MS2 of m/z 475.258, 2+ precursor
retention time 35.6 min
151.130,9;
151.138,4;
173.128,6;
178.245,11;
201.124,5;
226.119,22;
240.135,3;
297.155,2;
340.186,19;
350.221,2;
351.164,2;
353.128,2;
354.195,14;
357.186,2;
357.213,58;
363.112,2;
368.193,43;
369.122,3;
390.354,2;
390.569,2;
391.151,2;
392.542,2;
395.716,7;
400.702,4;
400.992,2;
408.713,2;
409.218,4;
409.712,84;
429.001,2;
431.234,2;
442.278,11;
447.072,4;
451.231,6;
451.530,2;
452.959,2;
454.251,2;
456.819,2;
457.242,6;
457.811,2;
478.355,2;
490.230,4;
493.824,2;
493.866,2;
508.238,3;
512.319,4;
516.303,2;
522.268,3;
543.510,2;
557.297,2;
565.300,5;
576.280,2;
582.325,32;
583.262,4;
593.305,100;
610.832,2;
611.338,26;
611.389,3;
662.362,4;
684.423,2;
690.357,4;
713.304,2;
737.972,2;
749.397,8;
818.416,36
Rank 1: APAQPQPQL, 0.95
Modified residues: none; Monoisotopic mass: 948.5029 Da; Intensity explained: 55%; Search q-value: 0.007; Order not fixed by the main ion series: A1-A3, P5-Q6
Identified fragments: b6 (593.305); y3 (357.213); b4 (368.193); b8 (818.416); y5 (582.325); internal-QP (226.119); y3-NH3 (340.186); internal-QPQP (451.231); y5-NH3 (565.300); b7 (690.357); a7 (662.362); b3 (240.135); internal-PAQPQ (522.268); internal-PAQ (297.155); b6-NH3 (576.280); b4-NH3 (351.164)

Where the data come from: Sample from Homo sapiens. Sample details: material: CD34-enriched hematopoietic progenitor cells from mobilized blood; clinical group: benign (no hematological malignancy); extract: HLA class I peptides (W6/32 immunoaffinity); method: nano-LC-MS/MS, Orbitrap Fusion Lumos, CID, positive. Digestion protocol: none (no protease). Fragmentation technique: CID.